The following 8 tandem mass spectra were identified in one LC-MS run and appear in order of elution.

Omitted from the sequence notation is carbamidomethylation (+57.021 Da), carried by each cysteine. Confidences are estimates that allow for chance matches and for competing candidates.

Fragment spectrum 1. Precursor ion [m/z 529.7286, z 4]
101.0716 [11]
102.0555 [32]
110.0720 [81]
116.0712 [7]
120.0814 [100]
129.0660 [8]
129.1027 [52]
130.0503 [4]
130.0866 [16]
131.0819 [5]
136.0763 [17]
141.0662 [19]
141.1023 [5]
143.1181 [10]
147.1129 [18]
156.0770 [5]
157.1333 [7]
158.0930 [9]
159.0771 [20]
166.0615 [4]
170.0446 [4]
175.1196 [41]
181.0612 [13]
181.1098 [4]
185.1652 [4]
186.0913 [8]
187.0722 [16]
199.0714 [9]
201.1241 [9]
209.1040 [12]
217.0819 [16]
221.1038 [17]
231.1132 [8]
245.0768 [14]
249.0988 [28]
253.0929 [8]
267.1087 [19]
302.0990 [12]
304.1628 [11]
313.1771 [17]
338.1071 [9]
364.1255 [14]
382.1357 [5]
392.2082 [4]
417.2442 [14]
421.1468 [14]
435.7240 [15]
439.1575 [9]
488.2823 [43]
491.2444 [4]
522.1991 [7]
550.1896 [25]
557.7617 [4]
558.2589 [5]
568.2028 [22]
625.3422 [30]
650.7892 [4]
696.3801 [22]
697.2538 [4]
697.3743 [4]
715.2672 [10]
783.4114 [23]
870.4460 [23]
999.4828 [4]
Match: EHDGEFTGEDESSAHALER
Est. probability: 0.99
Order taken from the database: E1-H2, G8-E9
Matched peaks: a_1 = 102.06 | Imm-H = 110.07 | Imm-F = 120.08 | internal TG-CO = 131.08 | internal TG-H2O = 141.07 | y_1-NH3 = 158.09 | internal TG = 159.08 | y_1 = 175.12 | internal AH-CO = 181.11 | internal GE = 187.07 | internal ES-H2O = 199.07 | internal AH = 209.10 | internal ES = 217.08 | internal ED = 245.08 | b_2-H2O = 249.10 | internal HD = 253.09 | b_2 = 267.11 | internal DGE = 302.10 | y_2 = 304.16 | y_5++ = 313.18 | b_3-H2O = 364.13 | b_3 = 382.14 | y_7++ = 392.21 | y_3 = 417.24 | b_4-H2O = 421.15 | y_8++ = 435.72 | b_4 = 439.16 | y_4 = 488.28 | y_9-H2O++ = 491.24 | b_5-H2O = 550.19 | y_10++ = 557.76 | y_10++ iso1 = 558.26 | b_5 = 568.20 | y_5 = 625.34 | y_12++ = 650.79 | y_6 = 696.38 | b_6-H2O = 697.25 | b_6 = 715.27 | y_7 = 783.41 | y_8 = 870.45 | y_9 = 999.48

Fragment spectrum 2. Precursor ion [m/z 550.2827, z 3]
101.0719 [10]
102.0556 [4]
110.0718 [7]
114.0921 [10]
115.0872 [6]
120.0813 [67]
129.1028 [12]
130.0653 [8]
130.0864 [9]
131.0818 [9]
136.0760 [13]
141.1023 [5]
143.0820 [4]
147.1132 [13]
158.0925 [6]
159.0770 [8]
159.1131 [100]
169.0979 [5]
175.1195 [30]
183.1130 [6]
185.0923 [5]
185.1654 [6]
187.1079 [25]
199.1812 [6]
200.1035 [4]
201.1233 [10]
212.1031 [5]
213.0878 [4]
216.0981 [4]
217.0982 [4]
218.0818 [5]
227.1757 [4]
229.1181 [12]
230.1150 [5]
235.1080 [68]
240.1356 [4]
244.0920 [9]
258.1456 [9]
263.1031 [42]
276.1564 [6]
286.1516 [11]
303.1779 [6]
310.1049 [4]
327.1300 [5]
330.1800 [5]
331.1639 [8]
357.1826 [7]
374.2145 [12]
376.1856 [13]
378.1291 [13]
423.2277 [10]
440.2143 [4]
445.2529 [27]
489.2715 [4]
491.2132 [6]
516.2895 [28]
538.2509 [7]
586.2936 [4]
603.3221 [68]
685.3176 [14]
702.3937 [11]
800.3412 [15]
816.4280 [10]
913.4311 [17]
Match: N[+0.9840]FILDQTNVSAAAQR
Est. probability: 0.99
Order taken from the database: N1-F2, D5-T7
Matched peaks: Imm-Q = 101.07 | internal AA-CO = 115.09 | Imm-F = 120.08 | internal SA-CO = 131.08 | internal AA = 143.08 | y_1-NH3 = 158.09 | internal SA = 159.08 | internal VS-CO = 159.11 | internal VS-H2O = 169.10 | y_1 = 175.12 | internal VS = 187.11 | internal IL-CO = 199.18 | internal AQ = 200.10 | internal LD-CO = 201.12 | internal QT-H2O = 212.10 | internal TN = 216.10 | internal IL = 227.18 | internal LD = 229.12 | internal QT = 230.12 | a_2 = 235.11 | internal VSA-H2O = 240.14 | internal DQ = 244.09 | internal VSA = 258.15 | b_2 = 263.10 | y_2-NH3 = 286.15 | y_2 = 303.18 | y_3 = 374.21 | b_3 = 376.19 | y_4 = 445.25 | b_4 = 489.27 | y_5 = 516.29 | b_5-H2O = 586.29 | y_6 = 603.32 | y_7 = 702.39 | y_8 = 816.43

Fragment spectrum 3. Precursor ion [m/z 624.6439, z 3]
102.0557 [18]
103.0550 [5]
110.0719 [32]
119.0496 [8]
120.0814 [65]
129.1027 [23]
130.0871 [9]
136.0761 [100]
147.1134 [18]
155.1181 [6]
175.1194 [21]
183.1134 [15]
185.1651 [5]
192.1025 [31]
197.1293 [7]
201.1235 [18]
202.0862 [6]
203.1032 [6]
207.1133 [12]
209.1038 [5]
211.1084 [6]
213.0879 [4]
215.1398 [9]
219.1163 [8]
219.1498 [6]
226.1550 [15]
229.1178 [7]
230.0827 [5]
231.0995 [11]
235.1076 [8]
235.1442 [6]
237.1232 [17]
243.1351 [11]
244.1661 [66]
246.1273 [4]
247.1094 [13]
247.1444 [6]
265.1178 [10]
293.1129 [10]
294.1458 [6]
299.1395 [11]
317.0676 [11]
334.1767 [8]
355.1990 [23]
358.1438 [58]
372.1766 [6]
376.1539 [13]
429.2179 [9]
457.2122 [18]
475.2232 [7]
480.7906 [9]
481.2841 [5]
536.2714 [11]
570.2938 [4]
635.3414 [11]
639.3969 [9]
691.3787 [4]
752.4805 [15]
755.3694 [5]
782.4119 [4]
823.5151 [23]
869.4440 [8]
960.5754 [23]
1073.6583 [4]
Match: EVM[+15.9949]VLNATESFVYEPK
Est. probability: 0.99
Order taken from the database: E1-V2, L5-E9, Y13-E14
Matched peaks: a_1 = 102.06 | Imm-F = 120.08 | y_1-H2O = 129.10 | y_1-NH3 = 130.09 | Imm-Y = 136.08 | y_1 = 147.11 | a_2 = 201.12 | internal TE-CO = 203.10 | internal SF-CO = 207.11 | b_2-H2O = 211.11 | internal TE-H2O = 213.09 | internal VM[+15.9949]-CO = 219.12 | internal FV-CO = 219.15 | y_2-H2O = 226.16 | b_2 = 229.12 | internal TE = 231.10 | internal SF = 235.11 | y_2 = 244.17 | internal VM[+15.9949] = 247.11 | internal FV = 247.14 | internal YE-CO = 265.12 | internal YE = 293.11 | internal SFV = 334.18 | y_3-H2O = 355.20 | b_3-H2O = 358.14 | b_3 = 376.15 | b_4-H2O = 457.21 | b_4 = 475.22 | y_4 = 536.27 | b_5-H2O = 570.29 | y_5 = 635.34 | b_7-H2O = 755.37 | y_6 = 782.41 | y_7 = 869.44

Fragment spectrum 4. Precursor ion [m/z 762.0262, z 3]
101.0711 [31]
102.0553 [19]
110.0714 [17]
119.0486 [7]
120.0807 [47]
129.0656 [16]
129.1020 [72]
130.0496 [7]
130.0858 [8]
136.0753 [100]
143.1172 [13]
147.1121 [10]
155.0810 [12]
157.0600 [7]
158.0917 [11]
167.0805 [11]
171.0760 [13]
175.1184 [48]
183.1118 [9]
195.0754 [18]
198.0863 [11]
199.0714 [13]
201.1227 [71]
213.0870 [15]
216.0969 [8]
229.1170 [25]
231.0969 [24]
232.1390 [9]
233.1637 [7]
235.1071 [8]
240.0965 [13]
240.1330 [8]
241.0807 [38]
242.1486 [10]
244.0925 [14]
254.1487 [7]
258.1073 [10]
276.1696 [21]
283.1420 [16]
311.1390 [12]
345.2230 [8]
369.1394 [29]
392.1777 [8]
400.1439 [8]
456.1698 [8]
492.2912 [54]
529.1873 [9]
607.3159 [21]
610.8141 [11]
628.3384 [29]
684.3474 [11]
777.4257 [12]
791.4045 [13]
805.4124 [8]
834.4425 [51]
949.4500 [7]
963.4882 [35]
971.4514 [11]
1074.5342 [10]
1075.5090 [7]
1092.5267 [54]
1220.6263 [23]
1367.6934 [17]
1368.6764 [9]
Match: EEQSSDAGLFKEEGGLDFLGR
Est. probability: 0.98
Order taken from the database: E1-L9, G15-L16
Matched peaks: Imm-Q = 101.07 | a_1 = 102.06 | Imm-F = 120.08 | internal AG = 129.07 | y_1-NH3 = 158.09 | y_1 = 175.12 | internal QS-H2O = 198.09 | internal LD-CO = 201.12 | internal QS = 216.10 | internal LD = 229.12 | a_2 = 231.10 | y_2 = 232.14 | internal EQ-H2O = 240.10 | b_2-H2O = 241.08 | internal AGL = 242.15 | internal DAG = 244.09 | internal EQ = 258.11 | internal FK = 276.17 | y_3 = 345.22 | b_3-H2O = 369.14 | b_4-H2O = 456.17 | y_4 = 492.29 | y_5 = 607.32 | y_11++ = 610.81 | y_12++ = 684.35 | y_7 = 777.43 | y_8 = 834.44 | y_9 = 963.49 | y_10-NH3 = 1075.51 | y_10 = 1092.53 | y_11 = 1220.63 | y_12 = 1367.69

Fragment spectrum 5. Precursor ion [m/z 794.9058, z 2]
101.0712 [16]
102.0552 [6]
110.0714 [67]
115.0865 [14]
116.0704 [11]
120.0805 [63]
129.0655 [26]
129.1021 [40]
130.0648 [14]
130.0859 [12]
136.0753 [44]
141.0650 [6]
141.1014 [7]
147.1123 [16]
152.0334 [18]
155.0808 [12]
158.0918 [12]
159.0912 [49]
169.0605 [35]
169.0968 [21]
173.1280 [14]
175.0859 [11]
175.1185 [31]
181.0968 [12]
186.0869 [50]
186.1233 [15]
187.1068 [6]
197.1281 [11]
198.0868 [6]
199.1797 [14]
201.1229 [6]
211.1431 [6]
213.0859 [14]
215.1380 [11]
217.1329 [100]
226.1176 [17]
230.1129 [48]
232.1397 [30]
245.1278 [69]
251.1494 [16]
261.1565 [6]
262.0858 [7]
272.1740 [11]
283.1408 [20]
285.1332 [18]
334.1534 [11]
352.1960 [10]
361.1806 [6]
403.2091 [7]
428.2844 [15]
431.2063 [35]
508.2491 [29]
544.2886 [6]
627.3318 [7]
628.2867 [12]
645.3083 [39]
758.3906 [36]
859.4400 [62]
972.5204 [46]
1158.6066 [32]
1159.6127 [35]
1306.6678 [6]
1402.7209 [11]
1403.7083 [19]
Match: GQPFWLTLHFEGR picked at isotope +1
Est. probability: 0.90
Order taken from the database: G1-Q2
Matched peaks: Imm-Q = 101.07 | Imm-E = 102.06 | Imm-H = 110.07 | Imm-F = 120.08 | a_2 = 158.09 | Imm-W = 159.09 | b_2-NH3 = 169.06 | y_1 = 175.12 | b_2 = 186.09 | internal LT-H2O = 197.13 | internal LT = 215.14 | internal PF-CO = 217.13 | internal QP = 226.12 | y_2 = 232.14 | internal PF = 245.13 | internal LH = 251.15 | b_3 = 283.14 | internal HF = 285.13 | internal FW = 334.15 | internal TLH = 352.20 | y_3 = 361.18 | internal PFW = 431.21 | y_4 = 508.25 | internal PFWL = 544.29 | y_5-NH3 = 628.29 | y_5 = 645.31 | y_6 = 758.39 | y_7 = 859.44 | y_8 = 972.52 | y_9 = 1158.61 | y_9 iso1 = 1159.61 | y_11 = 1402.72

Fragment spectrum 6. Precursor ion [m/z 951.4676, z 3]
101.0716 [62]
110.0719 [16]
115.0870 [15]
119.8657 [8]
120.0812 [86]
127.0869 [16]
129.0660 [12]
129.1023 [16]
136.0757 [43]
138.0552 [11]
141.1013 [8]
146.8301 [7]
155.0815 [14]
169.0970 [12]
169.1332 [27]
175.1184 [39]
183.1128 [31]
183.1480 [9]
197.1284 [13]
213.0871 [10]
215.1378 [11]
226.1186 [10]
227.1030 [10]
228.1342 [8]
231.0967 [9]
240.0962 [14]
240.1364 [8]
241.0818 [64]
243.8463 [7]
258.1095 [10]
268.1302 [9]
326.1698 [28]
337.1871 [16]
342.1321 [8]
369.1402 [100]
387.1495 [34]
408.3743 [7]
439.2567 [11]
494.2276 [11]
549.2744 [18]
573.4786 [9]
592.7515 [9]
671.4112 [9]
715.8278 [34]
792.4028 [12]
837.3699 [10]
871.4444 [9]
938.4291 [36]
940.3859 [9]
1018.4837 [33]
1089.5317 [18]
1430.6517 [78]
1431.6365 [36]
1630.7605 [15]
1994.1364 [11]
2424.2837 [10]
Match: EEQVQGPVELLSIPEDAPEKDWTSR
Est. probability: 0.90
Order taken from the database: E1-Q3, V4-L11, S12-I13, P14-D16, P18-E19, K20-D21, W22-S24
Matched peaks: Imm-Q = 101.07 | y_1 = 175.12 | a_2 = 231.10 | b_2-H2O = 241.08 | internal PVE = 326.17 | b_3-H2O = 369.14 | b_3 = 387.15 | internal PVEL = 439.26 | y_4 = 549.27 | y_12++ = 715.83 | y_6 = 792.40 | y_8 = 1018.48 | y_9 = 1089.53 | y_12 = 1430.65 | y_14 = 1630.76

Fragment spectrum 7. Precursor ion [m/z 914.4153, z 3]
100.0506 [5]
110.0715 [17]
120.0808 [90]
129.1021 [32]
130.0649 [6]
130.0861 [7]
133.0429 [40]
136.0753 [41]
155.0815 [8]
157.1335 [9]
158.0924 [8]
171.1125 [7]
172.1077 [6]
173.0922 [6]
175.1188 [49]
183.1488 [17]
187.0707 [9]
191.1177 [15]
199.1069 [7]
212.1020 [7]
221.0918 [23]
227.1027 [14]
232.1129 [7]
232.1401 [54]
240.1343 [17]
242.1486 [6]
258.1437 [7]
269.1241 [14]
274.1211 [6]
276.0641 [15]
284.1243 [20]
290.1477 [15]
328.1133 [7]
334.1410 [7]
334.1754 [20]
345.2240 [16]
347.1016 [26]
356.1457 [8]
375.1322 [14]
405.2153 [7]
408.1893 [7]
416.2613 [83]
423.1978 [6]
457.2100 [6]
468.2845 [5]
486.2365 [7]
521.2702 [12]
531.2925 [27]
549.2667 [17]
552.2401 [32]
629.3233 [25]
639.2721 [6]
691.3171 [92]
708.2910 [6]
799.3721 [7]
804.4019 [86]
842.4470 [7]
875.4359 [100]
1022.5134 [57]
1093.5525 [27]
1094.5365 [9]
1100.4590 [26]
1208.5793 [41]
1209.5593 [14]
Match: YGLAGSPGGGPGESSCVDAFALCDALGR
Est. probability: 0.99
Order taken from the database: Y1-G2, G5-S6, P7-V17
Matched peaks: Imm-F = 120.08 | Imm-C(cam) = 133.04 | Imm-Y = 136.08 | internal PG = 155.08 | y_1-NH3 = 158.09 | internal GL = 171.11 | y_1 = 175.12 | internal GE = 187.07 | internal PGG = 212.10 | b_2 = 221.09 | y_2 = 232.14 | internal GLA = 242.15 | internal PGGG = 269.12 | internal LC = 274.12 | internal CD = 276.06 | internal PGE = 284.12 | internal AFA = 290.15 | internal DAF = 334.14 | b_3 = 334.18 | y_3 = 345.22 | internal CDA = 347.10 | internal CVD = 375.13 | b_4 = 405.22 | y_4 = 416.26 | internal PGGGPG = 423.20 | a_6 = 521.27 | y_5 = 531.29 | b_6 = 549.27 | y_6 = 691.32 | b_10-H2O = 799.37 | y_7 = 804.40 | y_8 = 875.44 | y_9 = 1022.51 | y_10 = 1093.55 | y_11 = 1208.58

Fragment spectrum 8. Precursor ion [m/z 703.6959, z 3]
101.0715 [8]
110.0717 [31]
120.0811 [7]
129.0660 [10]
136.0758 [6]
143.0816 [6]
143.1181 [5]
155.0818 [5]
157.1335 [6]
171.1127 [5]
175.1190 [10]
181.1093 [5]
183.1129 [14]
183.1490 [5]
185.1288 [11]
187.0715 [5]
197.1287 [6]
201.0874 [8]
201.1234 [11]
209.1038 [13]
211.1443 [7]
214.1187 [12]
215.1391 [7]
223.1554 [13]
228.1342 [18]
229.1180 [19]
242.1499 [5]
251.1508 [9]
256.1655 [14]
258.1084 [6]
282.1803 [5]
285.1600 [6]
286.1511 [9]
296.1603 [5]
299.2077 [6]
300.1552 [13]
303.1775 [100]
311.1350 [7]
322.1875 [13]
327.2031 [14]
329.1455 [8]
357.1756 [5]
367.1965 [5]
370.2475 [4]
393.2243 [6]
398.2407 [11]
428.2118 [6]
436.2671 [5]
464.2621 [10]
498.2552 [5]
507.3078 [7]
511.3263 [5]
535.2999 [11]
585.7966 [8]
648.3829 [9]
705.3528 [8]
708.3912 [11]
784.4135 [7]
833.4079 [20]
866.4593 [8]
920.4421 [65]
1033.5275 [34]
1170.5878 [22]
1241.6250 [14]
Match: GAVEALAAALAHISGATSVDQR picked at isotope +1
Est. probability: 0.90
Order taken from the database: G1-A2, A7-L10, G15-A16, T17-D20
Matched peaks: a_2 = 101.07 | Imm-H = 110.07 | b_2 = 129.07 | internal AA = 143.08 | internal AV-CO = 143.12 | internal AL-CO = 157.13 | internal AV = 171.11 | y_1 = 175.12 | internal AH-CO = 181.11 | internal IS-H2O = 183.11 | internal AL = 185.13 | internal EA = 201.09 | internal IS = 201.12 | internal AH = 209.10 | internal AAA = 214.12 | internal HI-CO = 223.16 | b_3 = 228.13 | internal VE = 229.12 | internal HI = 251.15 | internal ALA = 256.17 | y_2-NH3 = 286.15 | internal AVE = 300.16 | y_2 = 303.18 | internal LAH = 322.19 | internal ALAA = 327.20 | b_4 = 357.18 | internal ALAH = 393.22 | b_5 = 428.21 | y_11++ = 585.80 | y_6 = 705.35 | y_16++ = 784.41 | y_8 = 833.41 | y_9 = 920.44 | y_10 = 1033.53 | y_11 = 1170.59 | y_12 = 1241.63

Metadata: Source species: Homo sapiens. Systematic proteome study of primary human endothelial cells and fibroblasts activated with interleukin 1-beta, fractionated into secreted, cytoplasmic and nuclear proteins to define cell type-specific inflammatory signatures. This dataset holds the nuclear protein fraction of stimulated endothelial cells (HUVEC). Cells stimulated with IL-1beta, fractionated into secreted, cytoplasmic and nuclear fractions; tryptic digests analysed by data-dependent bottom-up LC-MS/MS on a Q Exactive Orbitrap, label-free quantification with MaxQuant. Recorded for this sample: strain: HUVEC (primary human umbilical vein endothelial cells); material: endothelial cells; treatment: interleukin 1-beta; extract: nuclear protein fraction; method: label-free DDA, Q Exactive. Peptides were produced with trypsin as the protease. Note that fragmentation was by HCD.